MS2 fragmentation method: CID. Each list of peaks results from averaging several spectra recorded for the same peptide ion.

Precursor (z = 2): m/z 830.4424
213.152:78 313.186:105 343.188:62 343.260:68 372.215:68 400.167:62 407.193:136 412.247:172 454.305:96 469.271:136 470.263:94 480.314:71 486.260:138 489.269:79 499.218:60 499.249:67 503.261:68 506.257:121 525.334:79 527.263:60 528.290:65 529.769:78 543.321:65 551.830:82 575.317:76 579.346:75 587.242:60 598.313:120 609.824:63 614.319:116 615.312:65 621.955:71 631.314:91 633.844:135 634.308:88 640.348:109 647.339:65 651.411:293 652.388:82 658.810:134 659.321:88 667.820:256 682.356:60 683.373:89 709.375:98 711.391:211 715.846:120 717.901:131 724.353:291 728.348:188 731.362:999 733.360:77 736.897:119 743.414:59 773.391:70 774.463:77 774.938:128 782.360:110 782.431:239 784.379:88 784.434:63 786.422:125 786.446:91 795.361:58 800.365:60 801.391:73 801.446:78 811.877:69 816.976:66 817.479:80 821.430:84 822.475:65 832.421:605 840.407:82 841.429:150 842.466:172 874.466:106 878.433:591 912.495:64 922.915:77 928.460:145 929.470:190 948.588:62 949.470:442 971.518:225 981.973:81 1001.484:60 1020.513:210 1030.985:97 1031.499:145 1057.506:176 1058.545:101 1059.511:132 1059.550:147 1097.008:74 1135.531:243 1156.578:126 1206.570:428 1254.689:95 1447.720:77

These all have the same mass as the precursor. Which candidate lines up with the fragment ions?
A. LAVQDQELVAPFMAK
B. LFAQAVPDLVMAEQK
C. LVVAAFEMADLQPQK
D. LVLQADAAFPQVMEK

D (LVLQADAAFPQVMEK). Matched b and y ions: 4 for A, 1 for B, 7 for C and 18 for D.

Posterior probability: 99%
Fragment matches:
| m/z | ion |
|---|---|
| 213.152 | b2 |
| 313.186 | int LQA |
| 407.193 | y3 |
| 412.247 | int VLQA |
| 454.305 | b4 |
| 506.257 | y4 |
| 525.334 | b5 |
| 634.308 | y5 |
| 640.348 | b6 |
| 658.810 | y12-H2O++ |
| 659.321 | y12-NH3++ |
| 667.820 | y12++ |
| 711.391 | b7 |
| 715.846 | y13-NH3++ |
| 724.353 | y13++ |
| 731.362 | y6 |
| 782.431 | b8 |
| 821.430 | parent-H2O++ |
| 878.433 | y7 |
| 912.495 | b9-NH3 |
| 929.470 | b9 |
| 949.470 | y8 |
| 1020.513 | y9 |
| 1135.531 | y10 |
| 1206.570 | y11 |
| 1447.720 | y13 |